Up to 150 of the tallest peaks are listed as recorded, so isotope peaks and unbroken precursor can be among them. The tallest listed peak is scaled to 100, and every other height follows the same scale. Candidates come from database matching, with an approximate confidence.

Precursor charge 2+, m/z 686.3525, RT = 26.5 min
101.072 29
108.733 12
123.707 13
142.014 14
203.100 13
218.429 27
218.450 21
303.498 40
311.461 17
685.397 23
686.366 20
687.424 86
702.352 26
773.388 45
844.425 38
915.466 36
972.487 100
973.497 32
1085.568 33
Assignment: ASQIGAAASPQSQR
P(correct): 90%
Mods: none
Intensity explained: 54%
Bond coverage: 6 of 13
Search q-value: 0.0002
Organism: Drosophila melanogaster
Precursor neutral mass: 1370.690 Da
Order taken from the database: A1-Q3, S9-R14
Peak annotations:
101.072: imm Q
702.352: y6
773.388: y7
844.425: y8
915.466: y9
972.487: y10
973.497: y10 iso1
1085.568: y11

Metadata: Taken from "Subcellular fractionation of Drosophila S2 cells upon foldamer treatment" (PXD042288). Sample from Drosophila melanogaster. Recorded for this sample: material: cultured cells; medium: Schneider's Drosophila medium; time: 48 h. Protease for the digest: trypsin. How were the spectra acquired? On Q Exactive HF, using HCD.